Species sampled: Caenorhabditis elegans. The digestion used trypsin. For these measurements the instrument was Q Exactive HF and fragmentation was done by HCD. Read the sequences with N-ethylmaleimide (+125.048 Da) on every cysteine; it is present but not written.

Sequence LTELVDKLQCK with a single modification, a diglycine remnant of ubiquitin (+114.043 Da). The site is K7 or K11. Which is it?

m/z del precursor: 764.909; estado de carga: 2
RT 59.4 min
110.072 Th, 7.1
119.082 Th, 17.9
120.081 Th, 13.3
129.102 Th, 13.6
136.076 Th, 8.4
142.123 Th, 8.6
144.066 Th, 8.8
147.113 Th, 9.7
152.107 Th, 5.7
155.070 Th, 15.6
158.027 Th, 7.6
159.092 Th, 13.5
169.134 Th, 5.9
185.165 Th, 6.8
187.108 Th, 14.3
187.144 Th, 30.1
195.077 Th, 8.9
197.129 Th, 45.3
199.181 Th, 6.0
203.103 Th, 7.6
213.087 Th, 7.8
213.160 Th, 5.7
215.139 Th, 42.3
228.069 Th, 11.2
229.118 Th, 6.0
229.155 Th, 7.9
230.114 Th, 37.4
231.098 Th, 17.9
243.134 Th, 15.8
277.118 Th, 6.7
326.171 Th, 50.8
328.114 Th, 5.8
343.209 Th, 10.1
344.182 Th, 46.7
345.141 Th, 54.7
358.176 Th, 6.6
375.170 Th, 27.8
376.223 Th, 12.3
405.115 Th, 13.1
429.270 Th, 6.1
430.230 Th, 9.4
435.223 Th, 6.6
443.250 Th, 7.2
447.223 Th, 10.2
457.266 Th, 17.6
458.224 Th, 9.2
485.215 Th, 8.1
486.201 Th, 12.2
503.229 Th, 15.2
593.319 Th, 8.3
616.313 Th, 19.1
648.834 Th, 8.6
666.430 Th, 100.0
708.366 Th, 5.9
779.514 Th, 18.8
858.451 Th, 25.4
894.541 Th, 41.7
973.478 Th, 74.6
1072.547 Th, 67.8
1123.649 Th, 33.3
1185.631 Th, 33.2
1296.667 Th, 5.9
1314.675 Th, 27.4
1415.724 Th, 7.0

Site = K7; peptide = LTELVDK[GG]LQCK. Modification at K7 explains y2 at 375.170, y3 at 503.229 and y4 at 616.313; modification at K11 does not.

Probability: 0.99
Fragment matches:
y1: 147.113
y2: 375.170
y3: 503.229
y4: 616.313
y5: 858.451
y6: 973.478
y7: 1072.547
y8: 1185.631
y8(2+): 593.319
y9: 1314.675
y10: 1415.724
y10(2+): 708.366
b2: 215.139
b3: 344.182
b4: 457.266
y1-H2O: 129.102
y3-H2O: 485.215
y3-NH3: 486.201
y9-H2O: 1296.667
y9-H2O(2+): 648.834
b2-H2O: 197.129
b3-H2O: 326.171
a2: 187.144
a4: 429.270
internal LV-CO: 185.165
internal TE-CO: 203.103
internal TE-H2O: 213.087
internal LV: 213.160
internal TE: 231.098
internal EL: 243.134
internal TELV: 443.250